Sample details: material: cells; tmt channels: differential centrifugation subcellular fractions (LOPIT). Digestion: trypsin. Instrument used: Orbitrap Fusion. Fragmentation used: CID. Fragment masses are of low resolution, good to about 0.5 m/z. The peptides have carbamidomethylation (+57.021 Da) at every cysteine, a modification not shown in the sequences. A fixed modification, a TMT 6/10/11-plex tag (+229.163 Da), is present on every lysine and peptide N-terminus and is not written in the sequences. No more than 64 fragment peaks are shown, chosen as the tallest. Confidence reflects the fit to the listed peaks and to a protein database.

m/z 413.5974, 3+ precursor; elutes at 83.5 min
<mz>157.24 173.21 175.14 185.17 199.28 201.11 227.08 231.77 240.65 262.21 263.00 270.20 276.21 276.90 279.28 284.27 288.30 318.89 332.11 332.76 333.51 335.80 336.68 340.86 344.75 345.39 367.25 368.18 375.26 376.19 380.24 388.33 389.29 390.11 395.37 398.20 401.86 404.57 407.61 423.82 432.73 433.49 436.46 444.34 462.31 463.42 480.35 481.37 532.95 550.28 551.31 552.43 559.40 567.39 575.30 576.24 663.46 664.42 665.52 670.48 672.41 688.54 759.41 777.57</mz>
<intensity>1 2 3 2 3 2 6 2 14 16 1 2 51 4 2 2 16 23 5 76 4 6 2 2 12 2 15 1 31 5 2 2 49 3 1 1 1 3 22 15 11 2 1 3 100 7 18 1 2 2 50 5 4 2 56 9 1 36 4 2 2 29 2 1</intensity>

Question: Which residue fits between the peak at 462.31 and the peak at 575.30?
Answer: Spacing 112.99 -> leucine or isoleucine (L/I), residue mass 113.08.

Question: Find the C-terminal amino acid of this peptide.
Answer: R = arginine.

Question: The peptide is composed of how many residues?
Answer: It contains 9 residues.

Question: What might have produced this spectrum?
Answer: HLAILSLSR (confidence 0.99)

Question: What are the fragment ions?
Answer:
175.14: y1
240.65: b2²⁺
262.21: y2
276.21: b3²⁺
288.30: y5²⁺
332.76: b4²⁺
344.75: y6²⁺
367.25: b1
368.18: b1 M+1
375.26: y3
376.19: y3 M+1
389.29: b5²⁺
407.61: prec-H2O³⁺
423.82: b6-H2O²⁺
432.73: b6²⁺
462.31: y4
463.42: y4 M+1
480.35: b2
481.37: b2 M+1
551.31: b3
552.43: b3 M+1
575.30: y5
576.24: y5 M+1
664.42: b4
665.52: b4 M+1
670.48: y6-H2O
688.54: y6
759.41: y7
777.57: b5

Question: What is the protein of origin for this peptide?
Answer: Nodal modulator 3 (PAPYR_3891, A0ABQ8UQM5), residues 655 to 663.

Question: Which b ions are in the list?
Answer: b1, b2, b3, b4, b5 and b6.

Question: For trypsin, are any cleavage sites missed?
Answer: None were missed.

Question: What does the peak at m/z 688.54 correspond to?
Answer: Identity of m/z 688.54: y6 - the last 6 residues (ILSLSR), charge 1+.